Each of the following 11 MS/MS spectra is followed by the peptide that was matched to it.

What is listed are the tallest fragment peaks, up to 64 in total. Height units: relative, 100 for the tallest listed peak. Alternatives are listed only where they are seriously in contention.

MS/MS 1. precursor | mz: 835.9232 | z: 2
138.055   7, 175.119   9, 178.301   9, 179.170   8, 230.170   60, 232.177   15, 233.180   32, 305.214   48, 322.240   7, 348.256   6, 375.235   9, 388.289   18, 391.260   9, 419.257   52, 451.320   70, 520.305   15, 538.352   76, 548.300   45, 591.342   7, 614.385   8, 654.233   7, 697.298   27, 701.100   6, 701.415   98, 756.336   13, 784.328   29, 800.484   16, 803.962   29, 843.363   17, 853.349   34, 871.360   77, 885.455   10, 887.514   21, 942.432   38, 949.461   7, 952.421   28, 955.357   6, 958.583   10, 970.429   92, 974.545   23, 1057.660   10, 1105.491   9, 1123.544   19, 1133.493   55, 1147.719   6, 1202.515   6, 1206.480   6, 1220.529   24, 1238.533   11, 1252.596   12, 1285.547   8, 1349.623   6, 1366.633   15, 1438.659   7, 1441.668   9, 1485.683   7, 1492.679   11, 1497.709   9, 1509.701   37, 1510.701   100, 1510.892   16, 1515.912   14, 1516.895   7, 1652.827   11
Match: [+304.2071]-NEC[+45.9877]SSVYSK[+304.2071] 90%
Source protein: Dystonin (Dst, Q91ZU6)
Interpreted peaks:
138.055   7 = ?, 175.119   9 = ?, 178.301   9 = ?, 179.170   8 = ?, 230.170   60 = ?, 232.177   15 = ?, 233.180   32 = ?, 305.214   48 = intact tag, 322.240   7 = ?, 348.256   6 = ?, 375.235   9 = ?, 388.289   18 = ?, 391.260   9 = a1, 419.257   52 = b1, 451.320   70 = y1, 520.305   15 = a2, 538.352   76 = y2, 548.300   45 = b2, 591.342   7 = ?, 614.385   8 = ?, 654.233   7 = ?, 697.298   27 = b3, 701.100   6 = ?, 701.415   98 = y3, 756.336   13 = a4, 784.328   29 = b4, 800.484   16 = y4, 803.962   29 = ?, 843.363   17 = a5, 853.349   34 = b5-18, 871.360   77 = b5, 885.455   10 = ?, 887.514   21 = y5, 942.432   38 = a6, 949.461   7 = ?, 952.421   28 = b6-18, 955.357   6 = ?, 958.583   10 = ?, 970.429   92 = b6, 974.545   23 = y6, 1057.660   10 = ?, 1105.491   9 = a7, 1123.544   19 = y7, 1133.493   55 = b7, 1147.719   6 = ?, 1202.515   6 = b8-18, 1206.480   6 = ?, 1220.529   24 = b8, 1238.533   11 = ?, 1252.596   12 = y8, 1285.547   8 = ?, 1349.623   6 = ?, 1366.633   15 = ?, 1438.659   7 = ?, 1441.668   9 = ?, 1485.683   7 = ?, 1492.679   11 = ?, 1497.709   9 = ?, 1509.701   37 = ?, 1510.701   100 = ?, 1510.892   16 = ?, 1515.912   14 = ?, 1516.895   7 = ?, 1652.827   11 = ?

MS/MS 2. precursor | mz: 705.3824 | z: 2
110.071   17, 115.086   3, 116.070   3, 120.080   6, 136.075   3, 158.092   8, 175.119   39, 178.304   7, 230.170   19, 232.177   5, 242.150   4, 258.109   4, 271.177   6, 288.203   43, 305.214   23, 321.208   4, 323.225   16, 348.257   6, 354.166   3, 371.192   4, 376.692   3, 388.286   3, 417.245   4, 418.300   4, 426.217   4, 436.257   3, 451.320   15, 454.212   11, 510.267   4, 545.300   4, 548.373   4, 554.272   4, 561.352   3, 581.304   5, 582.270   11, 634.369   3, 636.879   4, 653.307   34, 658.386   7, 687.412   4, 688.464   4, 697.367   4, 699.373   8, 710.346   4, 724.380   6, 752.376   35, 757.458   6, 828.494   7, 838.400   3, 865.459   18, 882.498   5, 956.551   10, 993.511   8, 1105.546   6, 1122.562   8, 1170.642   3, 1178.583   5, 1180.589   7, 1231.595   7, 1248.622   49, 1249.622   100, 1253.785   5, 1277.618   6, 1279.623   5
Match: [+304.2071]-C[+45.9877]QAVIQELR 90%
Source protein: Cx9C motif-containing protein 4 (Cmc4, Q61908)
Interpreted peaks:
110.071   17 = ?, 115.086   3 = ?, 116.070   3 = ?, 120.080   6 = ?, 136.075   3 = ?, 158.092   8 = y1-17, 175.119   39 = y1, 178.304   7 = ?, 230.170   19 = ?, 232.177   5 = ?, 242.150   4 = internal IQ, 258.109   4 = internal QE, 271.177   6 = y2-17, 288.203   43 = y2, 305.214   23 = intact tag, 321.208   4 = ?, 323.225   16 = ?, 348.257   6 = ?, 354.166   3 = ?, 371.192   4 = internal IQE, 376.692   3 = ?, 388.286   3 = ?, 417.245   4 = y3, 418.300   4 = ?, 426.217   4 = a1, 436.257   3 = ?, 451.320   15 = ?, 454.212   11 = b1, 510.267   4 = ?, 545.300   4 = y4, 548.373   4 = ?, 554.272   4 = a2, 561.352   3 = ?, 581.304   5 = ?, 582.270   11 = b2, 634.369   3 = ?, 636.879   4 = ?, 653.307   34 = b3, 658.386   7 = y5, 687.412   4 = ?, 688.464   4 = ?, 697.367   4 = ?, 699.373   8 = ?, 710.346   4 = ?, 724.380   6 = a4, 752.376   35 = b4, 757.458   6 = y6, 828.494   7 = y7, 838.400   3 = ?, 865.459   18 = b5, 882.498   5 = ?, 956.551   10 = y8, 993.511   8 = b6, 1105.546   6 = ?, 1122.562   8 = b7, 1170.642   3 = ?, 1178.583   5 = ?, 1180.589   7 = ?, 1231.595   7 = ?, 1248.622   49 = ?, 1249.622   100 = ?, 1253.785   5 = ?, 1277.618   6 = ?, 1279.623   5 = ?

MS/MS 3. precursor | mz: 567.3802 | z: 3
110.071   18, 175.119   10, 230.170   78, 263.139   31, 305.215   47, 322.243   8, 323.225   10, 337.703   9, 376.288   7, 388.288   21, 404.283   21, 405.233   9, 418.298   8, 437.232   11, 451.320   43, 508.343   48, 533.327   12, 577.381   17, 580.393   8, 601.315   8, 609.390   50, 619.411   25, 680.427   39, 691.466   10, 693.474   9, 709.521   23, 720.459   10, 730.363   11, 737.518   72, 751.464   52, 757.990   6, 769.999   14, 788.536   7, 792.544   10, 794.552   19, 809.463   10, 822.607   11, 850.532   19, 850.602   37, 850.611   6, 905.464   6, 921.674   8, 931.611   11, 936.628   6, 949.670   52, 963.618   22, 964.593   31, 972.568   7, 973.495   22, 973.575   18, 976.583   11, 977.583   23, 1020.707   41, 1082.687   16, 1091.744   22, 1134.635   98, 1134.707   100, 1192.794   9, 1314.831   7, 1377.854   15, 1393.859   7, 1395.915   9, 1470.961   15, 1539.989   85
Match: (tmtpro)-K(tmtpro)LVAATGK(tmtpro) 99%
Modifications: a TMTpro tag on the N-terminus, a TMTpro tag on K1 and a TMTpro tag on K8
Cleavages seen: 7 of 7
Source protein: Peroxisomal 2,4-dienoyl-CoA reductase [(3E)-enoyl-CoA-producing] (Decr2, Q9WV68)
Interpreted peaks:
110.071   18 = ?, 175.119   10 = ?, 230.170   78 = ?, 263.139   31 = ?, 305.215   47 = intact tag, 322.243   8 = ?, 323.225   10 = ?, 337.703   9 = ?, 376.288   7 = ?, 388.288   21 = ?, 404.283   21 = ?, 405.233   9 = ?, 418.298   8 = ?, 437.232   11 = ?, 451.320   43 = y1, 508.343   48 = y2, 533.327   12 = ?, 577.381   17 = ?, 580.393   8 = ?, 601.315   8 = ?, 609.390   50 = y3, 619.411   25 = ?, 680.427   39 = y4, 691.466   10 = ?, 693.474   9 = ?, 709.521   23 = a1, 720.459   10 = ?, 730.363   11 = ?, 737.518   72 = b1, 751.464   52 = y5, 757.990   6 = ?, 769.999   14 = ?, 788.536   7 = ?, 792.544   10 = ?, 794.552   19 = ?, 809.463   10 = ?, 822.607   11 = a2, 850.532   19 = y6, 850.602   37 = b2, 850.611   6 = ?, 905.464   6 = ?, 921.674   8 = a3, 931.611   11 = ?, 936.628   6 = ?, 949.670   52 = b3, 963.618   22 = y7, 964.593   31 = ?, 972.568   7 = ?, 973.495   22 = ?, 973.575   18 = ?, 976.583   11 = ?, 977.583   23 = ?, 1020.707   41 = b4, 1082.687   16 = ?, 1091.744   22 = b5, 1134.635   98 = ?, 1134.707   100 = ?, 1192.794   9 = b6, 1314.831   7 = ?, 1377.854   15 = ?, 1393.859   7 = ?, 1395.915   9 = ?, 1470.961   15 = ?, 1539.989   85 = ?

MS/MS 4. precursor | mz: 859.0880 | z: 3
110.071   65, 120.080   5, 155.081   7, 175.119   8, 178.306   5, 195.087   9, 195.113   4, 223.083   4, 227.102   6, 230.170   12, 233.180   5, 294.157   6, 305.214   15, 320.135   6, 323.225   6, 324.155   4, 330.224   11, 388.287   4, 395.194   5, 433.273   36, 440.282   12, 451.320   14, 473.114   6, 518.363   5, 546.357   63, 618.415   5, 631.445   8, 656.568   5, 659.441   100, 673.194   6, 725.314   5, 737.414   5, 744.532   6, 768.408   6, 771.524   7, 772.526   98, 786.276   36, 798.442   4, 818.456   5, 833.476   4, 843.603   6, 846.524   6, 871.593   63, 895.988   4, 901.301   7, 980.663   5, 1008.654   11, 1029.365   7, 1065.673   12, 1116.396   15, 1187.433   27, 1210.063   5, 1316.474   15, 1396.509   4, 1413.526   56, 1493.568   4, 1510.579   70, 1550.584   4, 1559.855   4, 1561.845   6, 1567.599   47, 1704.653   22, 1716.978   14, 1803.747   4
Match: [+304.2071]-QLIIVHGPPEASQDLAEC[+45.9877]C[+45.9877]R 90%
Source protein: Cleavage and polyadenylation specificity factor subunit 2 (Cpsf2, O35218)
Interpreted peaks:
110.071   65 = H immonium, 120.080   5 = ?, 155.081   7 = internal GP, 175.119   8 = y1, 178.306   5 = ?, 195.087   9 = internal HG, 195.113   4 = internal PP, 223.083   4 = ?, 227.102   6 = internal PE, 230.170   12 = ?, 233.180   5 = ?, 294.157   6 = internal VHG, 305.214   15 = intact tag, 320.135   6 = ?, 323.225   6 = ?, 324.155   4 = internal PPE, 330.224   11 = ?, 388.287   4 = ?, 395.194   5 = internal PPEA, 433.273   36 = b1, 440.282   12 = ?, 451.320   14 = ?, 473.114   6 = y3, 518.363   5 = a2, 546.357   63 = b2, 618.415   5 = ?, 631.445   8 = a3, 656.568   5 = ?, 659.441   100 = b3, 673.194   6 = y5, 725.314   5 = ?, 737.414   5 = ?, 744.532   6 = a4, 768.408   6 = ?, 771.524   7 = ?, 772.526   98 = b4, 786.276   36 = y6, 798.442   4 = ?, 818.456   5 = ?, 833.476   4 = ?, 843.603   6 = a5, 846.524   6 = ?, 871.593   63 = b5, 895.988   4 = ?, 901.301   7 = y7, 980.663   5 = a6, 1008.654   11 = b6, 1029.365   7 = y8, 1065.673   12 = b7, 1116.396   15 = y9, 1187.433   27 = y10, 1210.063   5 = ?, 1316.474   15 = y11, 1396.509   4 = y12-17, 1413.526   56 = y12, 1493.568   4 = ?, 1510.579   70 = y13, 1550.584   4 = y14-17, 1559.855   4 = ?, 1561.845   6 = ?, 1567.599   47 = y14, 1704.653   22 = y15, 1716.978   14 = ?, 1803.747   4 = ?

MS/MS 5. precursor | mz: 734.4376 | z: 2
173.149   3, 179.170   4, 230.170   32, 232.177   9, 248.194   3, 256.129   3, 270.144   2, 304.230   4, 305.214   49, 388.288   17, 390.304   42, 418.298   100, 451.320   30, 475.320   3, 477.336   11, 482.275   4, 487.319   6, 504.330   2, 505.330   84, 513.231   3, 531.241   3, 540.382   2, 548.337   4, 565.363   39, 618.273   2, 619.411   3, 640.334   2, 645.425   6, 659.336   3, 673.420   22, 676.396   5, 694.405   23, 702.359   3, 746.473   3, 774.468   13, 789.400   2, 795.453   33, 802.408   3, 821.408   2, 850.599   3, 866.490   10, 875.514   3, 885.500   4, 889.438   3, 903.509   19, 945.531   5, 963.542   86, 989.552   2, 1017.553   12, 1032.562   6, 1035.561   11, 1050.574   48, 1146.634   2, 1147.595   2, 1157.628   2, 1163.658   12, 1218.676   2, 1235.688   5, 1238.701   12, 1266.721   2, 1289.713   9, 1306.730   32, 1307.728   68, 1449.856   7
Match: (tmtpro)-LSPATENK(tmtpro) 99%
Modifications: a TMTpro tag on the N-terminus and a TMTpro tag on K8
Cleavages seen: 7 of 7
Source protein: Nuclear pore complex protein Nup93 (Nup93, Q8BJ71)
Interpreted peaks:
173.149   3 = ?, 179.170   4 = ?, 230.170   32 = ?, 232.177   9 = ?, 248.194   3 = ?, 256.129   3 = internal SPA, 270.144   2 = internal PAT, 304.230   4 = ?, 305.214   49 = intact tag, 388.288   17 = ?, 390.304   42 = a1, 418.298   100 = b1, 451.320   30 = y1, 475.320   3 = ?, 477.336   11 = a2, 482.275   4 = y6^2, 487.319   6 = b2-18, 504.330   2 = ?, 505.330   84 = b2, 513.231   3 = internal PATEN, 531.241   3 = ?, 540.382   2 = ?, 548.337   4 = y2-17, 565.363   39 = y2, 618.273   2 = ?, 619.411   3 = ?, 640.334   2 = ?, 645.425   6 = a4, 659.336   3 = ?, 673.420   22 = b4, 676.396   5 = y3-18, 694.405   23 = y3, 702.359   3 = ?, 746.473   3 = a5, 774.468   13 = b5, 789.400   2 = ?, 795.453   33 = y4, 802.408   3 = ?, 821.408   2 = ?, 850.599   3 = ?, 866.490   10 = y5, 875.514   3 = a6, 885.500   4 = b6-18, 889.438   3 = ?, 903.509   19 = b6, 945.531   5 = y6-18, 963.542   86 = y6, 989.552   2 = a7, 1017.553   12 = b7, 1032.562   6 = y7-18, 1035.561   11 = ?, 1050.574   48 = y7, 1146.634   2 = ?, 1147.595   2 = ?, 1157.628   2 = ?, 1163.658   12 = ?, 1218.676   2 = ?, 1235.688   5 = ?, 1238.701   12 = ?, 1266.721   2 = ?, 1289.713   9 = ?, 1306.730   32 = ?, 1307.728   68 = ?, 1449.856   7 = ?

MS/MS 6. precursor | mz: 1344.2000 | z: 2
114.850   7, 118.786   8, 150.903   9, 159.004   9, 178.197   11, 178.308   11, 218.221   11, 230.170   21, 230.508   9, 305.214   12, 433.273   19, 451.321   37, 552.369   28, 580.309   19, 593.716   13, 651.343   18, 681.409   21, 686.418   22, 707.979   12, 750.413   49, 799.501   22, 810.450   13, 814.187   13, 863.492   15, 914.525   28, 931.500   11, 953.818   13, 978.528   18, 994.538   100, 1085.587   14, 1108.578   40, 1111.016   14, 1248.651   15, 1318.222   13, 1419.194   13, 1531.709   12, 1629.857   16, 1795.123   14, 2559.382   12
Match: (tmtpro)-GAM(ox)AVIDGNVM(ox)AINPSEETK(tmtpro) 99%
Modifications: a TMTpro tag on the N-terminus, oxidation on M3, oxidation on M11 and a TMTpro tag on K20
Cleavages seen: 13 of 19
Source protein: Clustered mitochondria protein homolog (Cluh, Q5SW19)
Interpreted peaks:
114.850   7 = ?, 118.786   8 = ?, 150.903   9 = ?, 159.004   9 = ?, 178.197   11 = ?, 178.308   11 = ?, 218.221   11 = ?, 230.170   21 = ?, 230.508   9 = ?, 305.214   12 = intact tag, 433.273   19 = b2, 451.321   37 = y1, 552.369   28 = y2, 580.309   19 = b3, 593.716   13 = ?, 651.343   18 = b4, 681.409   21 = y3, 686.418   22 = b5-64, 707.979   12 = ?, 750.413   49 = b5, 799.501   22 = b6-64, 810.450   13 = y4, 814.187   13 = ?, 863.492   15 = b6, 914.525   28 = b7-64, 931.500   11 = ?, 953.818   13 = ?, 978.528   18 = b7, 994.538   100 = y6, 1085.587   14 = b9-64, 1108.578   40 = y7, 1111.016   14 = ?, 1248.651   15 = b10, 1318.222   13 = ?, 1419.194   13 = ?, 1531.709   12 = ?, 1629.857   16 = b14-64, 1795.123   14 = ?, 2559.382   12 = ?

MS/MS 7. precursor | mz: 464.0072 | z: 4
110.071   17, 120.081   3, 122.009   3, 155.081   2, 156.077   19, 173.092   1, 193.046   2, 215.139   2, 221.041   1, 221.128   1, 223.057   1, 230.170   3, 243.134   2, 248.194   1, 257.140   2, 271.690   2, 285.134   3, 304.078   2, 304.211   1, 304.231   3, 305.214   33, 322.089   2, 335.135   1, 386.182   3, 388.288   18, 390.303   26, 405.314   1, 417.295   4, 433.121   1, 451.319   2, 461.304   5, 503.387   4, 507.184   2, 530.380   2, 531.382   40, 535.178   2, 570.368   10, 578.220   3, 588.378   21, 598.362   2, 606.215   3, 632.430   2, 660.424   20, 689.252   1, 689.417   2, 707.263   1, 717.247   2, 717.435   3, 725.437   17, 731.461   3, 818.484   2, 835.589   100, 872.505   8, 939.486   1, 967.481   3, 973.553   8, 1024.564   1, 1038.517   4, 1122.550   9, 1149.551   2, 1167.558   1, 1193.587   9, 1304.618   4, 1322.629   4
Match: [+304.2071]-LLEAC[+45.9877]TFHK[+304.2071]H 90%
Source protein: Serotransferrin (Tf, Q921I1)
Interpreted peaks:
110.071   17 = H immonium, 120.081   3 = F immonium, 122.009   3 = ?, 155.081   2 = ?, 156.077   19 = y1, 173.092   1 = ?, 193.046   2 = internal AC[+45.9877]-28, 215.139   2 = internal LE-28, 221.041   1 = internal AC[+45.9877], 221.128   1 = ?, 223.057   1 = ?, 230.170   3 = ?, 243.134   2 = internal LE, 248.194   1 = ?, 257.140   2 = internal FH-28, 271.690   2 = ?, 285.134   3 = internal FH, 304.078   2 = internal AC[+45.9877]T-18, 304.211   1 = ?, 304.231   3 = ?, 305.214   33 = intact tag, 322.089   2 = internal AC[+45.9877]T, 335.135   1 = ?, 386.182   3 = internal TFH, 388.288   18 = ?, 390.303   26 = a1, 405.314   1 = ?, 417.295   4 = ?, 433.121   1 = ?, 451.319   2 = ?, 461.304   5 = ?, 503.387   4 = a2, 507.184   2 = ?, 530.380   2 = ?, 531.382   40 = b2, 535.178   2 = internal C[+45.9877]TFH, 570.368   10 = y2-18, 578.220   3 = ?, 588.378   21 = y2, 598.362   2 = ?, 606.215   3 = ?, 632.430   2 = a3, 660.424   20 = b3, 689.252   1 = ?, 689.417   2 = ?, 707.263   1 = ?, 717.247   2 = ?, 717.435   3 = internal FHK[+304.2071], 725.437   17 = y3, 731.461   3 = b4, 818.484   2 = internal TFHK[+304.2071], 835.589   100 = ?, 872.505   8 = y4, 939.486   1 = ?, 967.481   3 = ?, 973.553   8 = y5, 1024.564   1 = ?, 1038.517   4 = ?, 1122.550   9 = y6, 1149.551   2 = ?, 1167.558   1 = ?, 1193.587   9 = y7, 1304.618   4 = y8-18, 1322.629   4 = y8

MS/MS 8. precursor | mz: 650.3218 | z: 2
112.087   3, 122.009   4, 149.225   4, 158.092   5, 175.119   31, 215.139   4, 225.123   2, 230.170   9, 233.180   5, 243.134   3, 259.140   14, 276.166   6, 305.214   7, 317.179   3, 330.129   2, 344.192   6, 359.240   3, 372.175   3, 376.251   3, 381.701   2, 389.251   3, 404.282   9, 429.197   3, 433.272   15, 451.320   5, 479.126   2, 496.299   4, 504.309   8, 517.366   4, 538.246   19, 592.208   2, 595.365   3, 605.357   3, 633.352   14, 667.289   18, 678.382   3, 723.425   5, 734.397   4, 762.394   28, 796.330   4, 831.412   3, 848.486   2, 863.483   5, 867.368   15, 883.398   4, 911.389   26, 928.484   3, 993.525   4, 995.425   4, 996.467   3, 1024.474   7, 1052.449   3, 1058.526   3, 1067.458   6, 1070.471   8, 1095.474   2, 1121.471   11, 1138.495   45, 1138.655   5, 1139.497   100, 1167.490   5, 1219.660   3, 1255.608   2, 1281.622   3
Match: [+304.2071]-QAEEC[+45.9877]ITR 90%
Source protein: Glutathione S-transferase LANCL1 (Lancl1, O89112)
Interpreted peaks:
112.087   3 = R-17 immonium, 122.009   4 = ?, 149.225   4 = ?, 158.092   5 = y1-17, 175.119   31 = y1, 215.139   4 = internal IT, 225.123   2 = ?, 230.170   9 = ?, 233.180   5 = ?, 243.134   3 = ?, 259.140   14 = y2-17, 276.166   6 = y2, 305.214   7 = intact tag, 317.179   3 = ?, 330.129   2 = internal AEE, 344.192   6 = ?, 359.240   3 = ?, 372.175   3 = ?, 376.251   3 = ?, 381.701   2 = ?, 389.251   3 = y3, 404.282   9 = ?, 429.197   3 = ?, 433.272   15 = b1, 451.320   5 = ?, 479.126   2 = internal AEEC[+45.9877], 496.299   4 = ?, 504.309   8 = b2, 517.366   4 = ?, 538.246   19 = y4, 592.208   2 = ?, 595.365   3 = ?, 605.357   3 = a3, 633.352   14 = b3, 667.289   18 = y5, 678.382   3 = ?, 723.425   5 = ?, 734.397   4 = a4, 762.394   28 = b4, 796.330   4 = y6, 831.412   3 = ?, 848.486   2 = ?, 863.483   5 = ?, 867.368   15 = y7, 883.398   4 = a5, 911.389   26 = b5, 928.484   3 = ?, 993.525   4 = ?, 995.425   4 = ?, 996.467   3 = ?, 1024.474   7 = b6, 1052.449   3 = ?, 1058.526   3 = ?, 1067.458   6 = ?, 1070.471   8 = ?, 1095.474   2 = ?, 1121.471   11 = ?, 1138.495   45 = ?, 1138.655   5 = ?, 1139.497   100 = ?, 1167.490   5 = ?, 1219.660   3 = ?, 1255.608   2 = ?, 1281.622   3 = ?

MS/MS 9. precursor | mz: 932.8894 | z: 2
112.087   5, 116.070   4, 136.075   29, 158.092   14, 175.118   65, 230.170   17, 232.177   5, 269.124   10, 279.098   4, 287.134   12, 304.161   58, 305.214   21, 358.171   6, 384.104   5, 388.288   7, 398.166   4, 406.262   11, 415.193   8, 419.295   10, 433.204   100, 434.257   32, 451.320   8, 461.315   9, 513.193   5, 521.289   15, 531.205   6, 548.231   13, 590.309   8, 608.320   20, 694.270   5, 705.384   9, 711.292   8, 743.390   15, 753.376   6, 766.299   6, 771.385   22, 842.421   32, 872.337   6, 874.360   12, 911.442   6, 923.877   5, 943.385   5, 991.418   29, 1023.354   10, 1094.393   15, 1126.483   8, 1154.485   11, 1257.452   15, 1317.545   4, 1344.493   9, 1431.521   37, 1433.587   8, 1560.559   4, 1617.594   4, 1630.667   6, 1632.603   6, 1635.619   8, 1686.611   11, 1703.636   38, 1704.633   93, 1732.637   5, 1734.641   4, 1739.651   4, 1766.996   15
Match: [+304.2071]-ESSYAC[+45.9877]YYDEER 90%
Source protein: Legumain (Lgmn, O89017)
Interpreted peaks:
112.087   5 = R-17 immonium, 116.070   4 = ?, 136.075   29 = Y immonium, 158.092   14 = y1-17, 175.118   65 = y1, 230.170   17 = ?, 232.177   5 = ?, 269.124   10 = ?, 279.098   4 = internal YD, 287.134   12 = y2-17, 304.161   58 = y2, 305.214   21 = intact tag, 358.171   6 = ?, 384.104   5 = internal YAC[+45.9877], 388.288   7 = ?, 398.166   4 = ?, 406.262   11 = a1, 415.193   8 = y3-18, 419.295   10 = ?, 433.204   100 = y3, 434.257   32 = b1, 451.320   8 = ?, 461.315   9 = ?, 513.193   5 = ?, 521.289   15 = b2, 531.205   6 = y4-17, 548.231   13 = y4, 590.309   8 = b3-18, 608.320   20 = b3, 694.270   5 = y5-17, 705.384   9 = ?, 711.292   8 = y5, 743.390   15 = a4, 753.376   6 = b4-18, 766.299   6 = ?, 771.385   22 = b4, 842.421   32 = b5, 872.337   6 = ?, 874.360   12 = y6, 911.442   6 = ?, 923.877   5 = prec-18^2, 943.385   5 = ?, 991.418   29 = b6, 1023.354   10 = y7, 1094.393   15 = y8, 1126.483   8 = a7, 1154.485   11 = b7, 1257.452   15 = y9, 1317.545   4 = b8, 1344.493   9 = y10, 1431.521   37 = y11, 1433.587   8 = ?, 1560.559   4 = ?, 1617.594   4 = ?, 1630.667   6 = ?, 1632.603   6 = ?, 1635.619   8 = ?, 1686.611   11 = ?, 1703.636   38 = ?, 1704.633   93 = ?, 1732.637   5 = ?, 1734.641   4 = ?, 1739.651   4 = ?, 1766.996   15 = ?

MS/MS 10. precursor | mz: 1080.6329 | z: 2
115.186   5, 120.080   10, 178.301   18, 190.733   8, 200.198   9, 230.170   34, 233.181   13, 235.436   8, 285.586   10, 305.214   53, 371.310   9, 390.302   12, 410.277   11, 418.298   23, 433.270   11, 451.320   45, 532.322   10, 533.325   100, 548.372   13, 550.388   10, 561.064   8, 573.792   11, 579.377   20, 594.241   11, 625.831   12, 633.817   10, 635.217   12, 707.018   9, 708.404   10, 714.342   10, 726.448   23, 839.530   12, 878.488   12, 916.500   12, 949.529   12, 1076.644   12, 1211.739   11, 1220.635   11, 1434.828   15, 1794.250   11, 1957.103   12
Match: (tmtpro)-LDPTFASATLLFQK(tmtpro) 99%
Modifications: a TMTpro tag on the N-terminus and a TMTpro tag on K14
Cleavages seen: 8 of 13
Source protein: Xanthine dehydrogenase/oxidase (Xdh, Q00519)
Interpreted peaks:
115.186   5 = ?, 120.080   10 = F immonium, 178.301   18 = ?, 190.733   8 = ?, 200.198   9 = ?, 230.170   34 = ?, 233.181   13 = ?, 235.436   8 = ?, 285.586   10 = ?, 305.214   53 = intact tag, 371.310   9 = ?, 390.302   12 = a1, 410.277   11 = ?, 418.298   23 = b1, 433.270   11 = ?, 451.320   45 = y1, 532.322   10 = ?, 533.325   100 = b2, 548.372   13 = ?, 550.388   10 = ?, 561.064   8 = ?, 573.792   11 = ?, 579.377   20 = y2, 594.241   11 = ?, 625.831   12 = ?, 633.817   10 = ?, 635.217   12 = ?, 707.018   9 = ?, 708.404   10 = ?, 714.342   10 = ?, 726.448   23 = y3, 839.530   12 = y4, 878.488   12 = b5, 916.500   12 = ?, 949.529   12 = b6, 1076.644   12 = ?, 1211.739   11 = y8, 1220.635   11 = ?, 1434.828   15 = b11, 1794.250   11 = ?, 1957.103   12 = ?

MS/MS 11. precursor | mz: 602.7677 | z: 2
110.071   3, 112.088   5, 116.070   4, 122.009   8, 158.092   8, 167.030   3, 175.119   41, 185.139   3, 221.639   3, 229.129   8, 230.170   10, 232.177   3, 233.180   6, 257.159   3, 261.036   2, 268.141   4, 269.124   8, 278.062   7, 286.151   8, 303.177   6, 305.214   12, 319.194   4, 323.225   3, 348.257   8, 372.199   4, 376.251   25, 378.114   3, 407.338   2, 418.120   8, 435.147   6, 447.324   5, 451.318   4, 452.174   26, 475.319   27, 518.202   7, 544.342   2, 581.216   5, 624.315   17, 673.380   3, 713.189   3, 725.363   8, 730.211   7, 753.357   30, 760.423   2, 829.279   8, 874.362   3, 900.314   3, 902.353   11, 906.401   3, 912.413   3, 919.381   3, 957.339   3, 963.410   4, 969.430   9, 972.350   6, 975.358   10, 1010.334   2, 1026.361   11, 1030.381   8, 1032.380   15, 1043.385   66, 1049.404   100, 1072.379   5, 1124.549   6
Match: [+304.2071]-AVC[+45.9877]EC[+45.9877]QR 90%
Source protein: Agrin (Agrn, A2ASQ1)
Interpreted peaks:
110.071   3 = ?, 112.088   5 = R-17 immonium, 116.070   4 = ?, 122.009   8 = ?, 158.092   8 = y1-17, 167.030   3 = ?, 175.119   41 = y1, 185.139   3 = ?, 221.639   3 = ?, 229.129   8 = ?, 230.170   10 = ?, 232.177   3 = ?, 233.180   6 = ?, 257.159   3 = ?, 261.036   2 = ?, 268.141   4 = ?, 269.124   8 = ?, 278.062   7 = ?, 286.151   8 = y2-17, 303.177   6 = y2, 305.214   12 = intact tag, 319.194   4 = ?, 323.225   3 = ?, 348.257   8 = a1, 372.199   4 = ?, 376.251   25 = b1, 378.114   3 = internal VC[+45.9877]E, 407.338   2 = ?, 418.120   8 = ?, 435.147   6 = y3-17, 447.324   5 = a2, 451.318   4 = ?, 452.174   26 = y3, 475.319   27 = b2, 518.202   7 = ?, 544.342   2 = ?, 581.216   5 = y4, 624.315   17 = b3, 673.380   3 = ?, 713.189   3 = y5-17, 725.363   8 = a4, 730.211   7 = y5, 753.357   30 = b4, 760.423   2 = ?, 829.279   8 = y6, 874.362   3 = a5, 900.314   3 = ?, 902.353   11 = b5, 906.401   3 = ?, 912.413   3 = ?, 919.381   3 = ?, 957.339   3 = ?, 963.410   4 = ?, 969.430   9 = ?, 972.350   6 = ?, 975.358   10 = ?, 1010.334   2 = ?, 1026.361   11 = ?, 1030.381   8 = ?, 1032.380   15 = ?, 1043.385   66 = ?, 1049.404   100 = ?, 1072.379   5 = ?, 1124.549   6 = ?

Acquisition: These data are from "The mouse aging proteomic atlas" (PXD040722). The sample was obtained from Mus musculus. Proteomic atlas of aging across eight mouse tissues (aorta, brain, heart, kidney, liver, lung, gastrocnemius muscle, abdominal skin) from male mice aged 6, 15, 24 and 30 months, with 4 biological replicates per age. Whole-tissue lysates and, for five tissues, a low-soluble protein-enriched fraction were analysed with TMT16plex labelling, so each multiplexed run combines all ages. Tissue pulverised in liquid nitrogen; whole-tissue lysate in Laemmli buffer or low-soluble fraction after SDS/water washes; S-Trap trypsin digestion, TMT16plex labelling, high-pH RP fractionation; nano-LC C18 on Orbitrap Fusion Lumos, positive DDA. Digestion of the proteins employed trypsin. The spectra were recorded on Orbitrap Fusion Lumos.